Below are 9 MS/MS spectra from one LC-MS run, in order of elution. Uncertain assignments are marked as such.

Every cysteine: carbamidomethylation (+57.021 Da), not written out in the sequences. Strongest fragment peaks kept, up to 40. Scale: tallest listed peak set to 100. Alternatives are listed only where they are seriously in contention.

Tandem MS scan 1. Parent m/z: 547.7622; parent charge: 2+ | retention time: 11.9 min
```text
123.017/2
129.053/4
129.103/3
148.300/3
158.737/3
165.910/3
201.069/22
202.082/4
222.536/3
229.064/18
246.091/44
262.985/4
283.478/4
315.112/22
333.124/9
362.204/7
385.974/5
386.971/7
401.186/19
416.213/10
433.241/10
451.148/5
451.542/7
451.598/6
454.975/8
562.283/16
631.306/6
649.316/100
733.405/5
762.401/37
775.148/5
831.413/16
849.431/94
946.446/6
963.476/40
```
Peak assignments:
m/z 362.204: y3 +NTK
m/z 433.241: y4 +A
m/z 562.283: y5 +E
m/z 649.316: y6 +S
m/z 762.401: y7 +L
m/z 849.431: y8 +S
m/z 963.476: y9 +N
m/z 246.091: b2 +MN
m/z 333.124: b3 +S
m/z 129.103: y1-H2O
m/z 416.213: y4-NH3
m/z 631.306: y6-H2O
m/z 946.446: y9-NH3
m/z 229.064: b2-NH3
m/z 315.112: b3-H2O
m/z 202.082: internal-NS
Interpretation: MNSLSEANTK [0.99]

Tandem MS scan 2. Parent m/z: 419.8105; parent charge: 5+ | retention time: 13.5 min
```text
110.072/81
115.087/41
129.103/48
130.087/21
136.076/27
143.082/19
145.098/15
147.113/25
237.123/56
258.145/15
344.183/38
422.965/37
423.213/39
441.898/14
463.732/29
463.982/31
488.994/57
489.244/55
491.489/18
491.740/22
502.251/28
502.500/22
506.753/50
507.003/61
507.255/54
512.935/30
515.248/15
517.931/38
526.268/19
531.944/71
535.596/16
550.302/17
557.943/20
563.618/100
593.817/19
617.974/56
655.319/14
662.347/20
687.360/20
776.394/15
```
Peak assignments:
m/z 147.113: y1 +K
m/z 550.302: y4 +QFQ
m/z 687.360: y5 +H
m/z 344.183: y5++
m/z 776.394: y13++
m/z 517.931: y13+++
m/z 563.618: y14+++ +H
m/z 617.974: y15+++ +Y
m/z 143.082: b2 +AA
m/z 129.103: y1-H2O
m/z 130.087: y1-NH3
m/z 258.145: y2-NH3
m/z 115.087: a2
m/z 502.251: internal-VHHQ
m/z 110.072: immonium H
m/z 136.076: immonium Y
Interpretation: AATYHVDRSGNVHHQFQK [0.90]

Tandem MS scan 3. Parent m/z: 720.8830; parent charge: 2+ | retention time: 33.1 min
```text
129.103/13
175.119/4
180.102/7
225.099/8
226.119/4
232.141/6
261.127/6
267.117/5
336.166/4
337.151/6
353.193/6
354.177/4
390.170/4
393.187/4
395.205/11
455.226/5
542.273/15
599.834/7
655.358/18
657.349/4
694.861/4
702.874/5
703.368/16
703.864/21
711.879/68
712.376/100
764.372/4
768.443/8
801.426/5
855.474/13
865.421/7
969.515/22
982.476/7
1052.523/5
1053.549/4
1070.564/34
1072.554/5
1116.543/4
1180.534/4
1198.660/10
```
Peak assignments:
m/z 175.119: y1 +R
m/z 232.141: y2 +G
m/z 395.205: y3 +Y
m/z 542.273: y4 +F
m/z 655.358: y5 +L
m/z 768.443: y6 +I
m/z 855.474: y7 +S
m/z 969.515: y8 +N
m/z 1070.564: y9 +T
m/z 1198.660: y10 +K
m/z 599.834: y10++
m/z 225.099: b2-H2O
m/z 353.193: b3-H2O
m/z 354.177: b3-NH3
m/z 455.226: b4-NH3
m/z 711.879: prec-H2O++
m/z 712.376: prec-NH3++
Interpretation: QNKTNSILFYGR [0.99]

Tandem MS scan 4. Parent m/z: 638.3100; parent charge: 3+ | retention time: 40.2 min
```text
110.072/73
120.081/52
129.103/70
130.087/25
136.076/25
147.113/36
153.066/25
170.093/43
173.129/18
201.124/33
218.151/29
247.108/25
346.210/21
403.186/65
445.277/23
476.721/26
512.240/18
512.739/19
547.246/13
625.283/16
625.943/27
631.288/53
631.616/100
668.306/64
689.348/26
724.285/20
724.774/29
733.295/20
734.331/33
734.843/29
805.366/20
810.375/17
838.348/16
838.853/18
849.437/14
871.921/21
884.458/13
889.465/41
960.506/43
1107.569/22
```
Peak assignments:
m/z 147.113: y1 +K
m/z 218.151: y2 +A
m/z 346.210: y3 +Q
m/z 445.277: y4 +V
m/z 689.348: y6 +ED
m/z 889.465: y8 +SL
m/z 960.506: y9 +A
m/z 1107.569: y10 +F
m/z 871.921: y15++
m/z 129.103: y1-H2O
m/z 130.087: y1-NH3
m/z 201.124: y2-NH3
m/z 547.246: b9-H2O++
m/z 668.306: b11-H2O++
m/z 110.072: immonium H
m/z 120.081: immonium F
m/z 136.076: immonium Y
Interpretation: (ac)-QYTSFHFASLEDVQAK [0.99]

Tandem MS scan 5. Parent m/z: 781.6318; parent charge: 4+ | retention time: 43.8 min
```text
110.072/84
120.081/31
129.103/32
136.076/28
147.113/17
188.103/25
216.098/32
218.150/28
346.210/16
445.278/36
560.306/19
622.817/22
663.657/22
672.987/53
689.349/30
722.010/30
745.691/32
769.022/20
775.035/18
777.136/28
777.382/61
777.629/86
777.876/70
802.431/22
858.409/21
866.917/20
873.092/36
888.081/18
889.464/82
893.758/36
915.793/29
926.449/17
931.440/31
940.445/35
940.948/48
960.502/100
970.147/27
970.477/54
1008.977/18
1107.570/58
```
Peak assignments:
m/z 147.113: y1 +K
m/z 218.150: y2 +A
m/z 346.210: y3 +Q
m/z 445.278: y4 +V
m/z 560.306: y5 +D
m/z 689.349: y6 +E
m/z 802.431: y7 +L
m/z 889.464: y8 +S
m/z 960.502: y9 +A
m/z 1107.570: y10 +F
m/z 622.817: y11++ +H
m/z 873.092: y22+++
m/z 915.793: y23+++ +K
m/z 970.147: y24+++ +Y
m/z 216.098: b2 +NT
m/z 866.917: b14++
m/z 940.445: b15++ +F
m/z 1008.977: b16++ +H
m/z 672.987: b16+++
m/z 722.010: b17+++ +F
m/z 745.691: b18+++ +A
m/z 893.758: b22+++
m/z 129.103: y1-H2O
m/z 931.440: b15-H2O++
m/z 188.103: a2
m/z 777.136: prec-H2O++++
m/z 777.382: prec-NH3++++
m/z 110.072: immonium H
m/z 120.081: immonium F
m/z 136.076: immonium Y
m/z 777.629: prec-NH3++++ 13C
m/z 777.876: prec-NH3++++ 13C2
m/z 940.948: b15++ 13C
m/z 970.477: y24+++ 13C
Interpretation: NTYKSIQMMRQYTSFHFASLEDVQAK [0.99]

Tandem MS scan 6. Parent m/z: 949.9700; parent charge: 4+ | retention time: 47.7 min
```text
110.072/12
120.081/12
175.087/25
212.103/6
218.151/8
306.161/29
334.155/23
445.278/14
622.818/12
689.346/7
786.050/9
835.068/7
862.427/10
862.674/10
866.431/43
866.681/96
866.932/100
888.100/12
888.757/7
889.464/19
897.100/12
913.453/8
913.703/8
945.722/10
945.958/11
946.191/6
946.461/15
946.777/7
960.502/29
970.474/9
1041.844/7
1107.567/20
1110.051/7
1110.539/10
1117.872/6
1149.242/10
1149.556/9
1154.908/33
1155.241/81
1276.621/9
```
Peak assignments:
m/z 218.151: y2 +AK
m/z 445.278: y4 +VQ
m/z 689.346: y6 +ED
m/z 889.464: y8 +SL
m/z 960.502: y9 +A
m/z 1107.567: y10 +F
m/z 622.818: y11++ +H
m/z 1041.844: y26+++
m/z 1154.908: y29+++ +PNK
m/z 866.431: y29++++
m/z 334.155: b2 +FW
m/z 1276.621: b20++
m/z 897.100: b21+++ +H
m/z 1117.872: b27+++
m/z 306.161: a2
m/z 110.072: immonium H
m/z 120.081: immonium F
m/z 866.681: y29++++ 13C
m/z 866.932: y29++++ 13C2
m/z 1155.241: y29+++ 13C
Interpretation: FWPNKNTYKSIQMMRQYTSFHFASLEDVQAK at M+1 [0.85]; none of these [0.15]

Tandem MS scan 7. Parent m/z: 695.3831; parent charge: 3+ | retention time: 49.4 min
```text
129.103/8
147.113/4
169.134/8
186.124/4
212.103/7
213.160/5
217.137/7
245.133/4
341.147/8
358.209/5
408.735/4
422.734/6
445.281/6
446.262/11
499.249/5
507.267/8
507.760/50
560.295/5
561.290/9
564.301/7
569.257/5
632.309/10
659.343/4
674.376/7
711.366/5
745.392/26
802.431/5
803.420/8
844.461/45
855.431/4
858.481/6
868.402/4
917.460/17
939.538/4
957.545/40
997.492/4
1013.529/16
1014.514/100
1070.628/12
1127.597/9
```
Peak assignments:
m/z 147.113: y1 +K
m/z 446.262: y4 +GLQ(deam)
m/z 561.290: y5 +D
m/z 674.376: y6 +I
m/z 803.420: y7 +E
m/z 917.460: y8 +N
m/z 1014.514: y9 +P
m/z 507.760: y9++
m/z 1127.597: y10 +L
m/z 564.301: y10++
m/z 186.124: b2 +GK
m/z 632.309: b6
m/z 745.392: b7 +I
m/z 844.461: b8 +V
m/z 422.734: b8++
m/z 957.545: b9 +L
m/z 1070.628: b10 +L
m/z 129.103: y1-H2O
m/z 997.492: y9-NH3
m/z 499.249: y9-NH3++
m/z 939.538: b9-H2O
m/z 212.103: internal-PN
m/z 213.160: internal-IV
m/z 217.137: internal-MI-CO
m/z 245.133: internal-MI
m/z 341.147: internal-PNE
m/z 569.257: internal-PNEID
Interpretation: GKDLSMIVLLPNEIDGLQ(deam)K [0.98]

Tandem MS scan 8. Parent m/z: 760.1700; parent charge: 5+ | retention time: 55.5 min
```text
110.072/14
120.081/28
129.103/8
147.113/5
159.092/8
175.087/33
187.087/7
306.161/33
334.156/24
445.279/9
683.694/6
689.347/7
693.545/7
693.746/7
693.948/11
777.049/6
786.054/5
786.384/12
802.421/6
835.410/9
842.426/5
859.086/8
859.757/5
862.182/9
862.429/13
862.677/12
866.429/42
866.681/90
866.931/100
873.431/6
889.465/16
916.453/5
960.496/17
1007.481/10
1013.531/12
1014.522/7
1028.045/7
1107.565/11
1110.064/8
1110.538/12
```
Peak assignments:
m/z 147.113: y1 +K
m/z 445.279: y4 +VQA
m/z 689.347: y6 +ED
m/z 802.421: y7 +L
m/z 889.465: y8 +S
m/z 960.496: y9 +A
m/z 1107.565: y10 +F
m/z 693.545: y29^5
m/z 334.156: b2 +FW
m/z 129.103: y1-H2O
m/z 306.161: a2
m/z 110.072: immonium H
m/z 120.081: immonium F
m/z 159.092: immonium W
m/z 693.746: y29^5 13C
m/z 693.948: y29^5 13C2
Interpretation: FWPNKN(deam)TYKSIQMMRQYTSFHFASLEDVQAK [0.25]; FWPN(deam)KNTYKSIQMMRQYTSFHFASLEDVQAK [0.25]; FWPNKNTYKSIQMMRQ(deam)YTSFHFASLEDVQAK [0.15]; FWPNKNTYKSIQ(deam)MMRQYTSFHFASLEDVQAK [0.15]; none of these [0.20]

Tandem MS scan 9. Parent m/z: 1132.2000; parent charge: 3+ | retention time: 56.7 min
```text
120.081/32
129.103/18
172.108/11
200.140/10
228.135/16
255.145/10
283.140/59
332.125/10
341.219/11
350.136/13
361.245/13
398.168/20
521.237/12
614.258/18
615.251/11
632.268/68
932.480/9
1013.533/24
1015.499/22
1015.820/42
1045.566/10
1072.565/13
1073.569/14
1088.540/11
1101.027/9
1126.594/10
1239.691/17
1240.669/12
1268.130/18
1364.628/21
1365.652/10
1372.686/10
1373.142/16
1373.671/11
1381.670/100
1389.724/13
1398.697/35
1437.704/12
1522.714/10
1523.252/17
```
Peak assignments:
m/z 361.245: y3 +LTK
m/z 1072.565: y9
m/z 1398.697: y12 +PND
m/z 1101.027: y18++
m/z 1381.670: y23++
m/z 1522.714: y26++ +PGQ
m/z 350.136: b3 +FSD
m/z 632.268: b6 +PGQ
m/z 129.103: y1-H2O
m/z 1373.142: y23-NH3++
m/z 332.125: b3-H2O
m/z 614.258: b6-H2O
m/z 615.251: b6-NH3
m/z 283.140: internal-PGQ
m/z 398.168: internal-DPGQ
m/z 120.081: immonium F
m/z 1073.569: y9 13C
Interpretation: FSDPGQPMSFVLEFHFEPNDYFTNSVLTK at M+1 [0.60]; none of these [0.40]

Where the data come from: Organism: Homo sapiens. Enzyme: trypsin. Method used for fragmentation: HCD.